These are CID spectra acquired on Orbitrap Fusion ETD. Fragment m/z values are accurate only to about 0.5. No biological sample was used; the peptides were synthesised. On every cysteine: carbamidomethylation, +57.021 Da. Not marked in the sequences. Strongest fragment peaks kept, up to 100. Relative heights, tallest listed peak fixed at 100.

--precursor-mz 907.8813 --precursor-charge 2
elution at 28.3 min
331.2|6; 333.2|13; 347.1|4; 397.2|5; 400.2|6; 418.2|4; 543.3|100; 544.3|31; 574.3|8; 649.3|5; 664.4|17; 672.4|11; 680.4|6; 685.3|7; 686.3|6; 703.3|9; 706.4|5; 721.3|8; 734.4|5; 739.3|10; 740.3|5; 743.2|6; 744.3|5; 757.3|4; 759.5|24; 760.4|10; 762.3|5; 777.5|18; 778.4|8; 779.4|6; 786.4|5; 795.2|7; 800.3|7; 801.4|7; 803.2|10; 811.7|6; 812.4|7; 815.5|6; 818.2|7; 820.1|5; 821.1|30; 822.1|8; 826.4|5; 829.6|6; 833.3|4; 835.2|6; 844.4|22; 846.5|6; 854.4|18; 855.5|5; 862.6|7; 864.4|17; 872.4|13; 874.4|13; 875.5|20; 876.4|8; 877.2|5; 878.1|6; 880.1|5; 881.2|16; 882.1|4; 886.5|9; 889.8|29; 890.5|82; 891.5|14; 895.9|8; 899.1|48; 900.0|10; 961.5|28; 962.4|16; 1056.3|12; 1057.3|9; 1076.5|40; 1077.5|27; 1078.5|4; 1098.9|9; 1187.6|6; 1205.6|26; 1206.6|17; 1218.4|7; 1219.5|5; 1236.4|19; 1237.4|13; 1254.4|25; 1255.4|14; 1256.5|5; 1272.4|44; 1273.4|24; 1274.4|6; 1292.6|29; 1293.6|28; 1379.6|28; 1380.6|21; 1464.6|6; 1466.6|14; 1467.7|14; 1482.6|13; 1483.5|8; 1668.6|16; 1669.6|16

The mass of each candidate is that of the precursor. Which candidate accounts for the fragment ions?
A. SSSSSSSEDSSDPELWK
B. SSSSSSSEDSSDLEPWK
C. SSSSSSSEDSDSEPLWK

C
Matched b and y ions by option: 16 for A, 17 for B and 20 for C.

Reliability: confident, 99%
Peak labels:
543.3: y4
899.1: p-H2O 2+
1272.4: b13
1076.5: y9
544.3: y4 iso1
821.1: y15 2+
1292.6: y11
1379.6: y12
1293.6: y11 iso1
961.5: y8
1077.5: y9 iso1
1205.6: y10
1254.4: b13-H2O
1273.4: b13 iso1
759.5: y6
1380.6: y12 iso1
777.5: y14 2+
854.4: b9
864.4: y16 2+
1206.6: y10 iso1
1668.6: b16
1669.6: b16 iso1
962.4: y8 iso1
1467.7: y13 iso1
1466.6: y13
1255.4: b13-H2O iso1
874.4: y7
333.2: y2
1482.6: b15
1056.3: b11
672.4: y5
739.3: b8
760.4: y6 iso1
1057.3: b11 iso1
1483.5: b15 iso1
721.3: b8-H2O
331.2: b4-H2O
1187.6: y10-H2O
1464.6: b15-H2O
855.5: b9 iso1
740.3: b8 iso1
826.4: a9
418.2: b5-H2O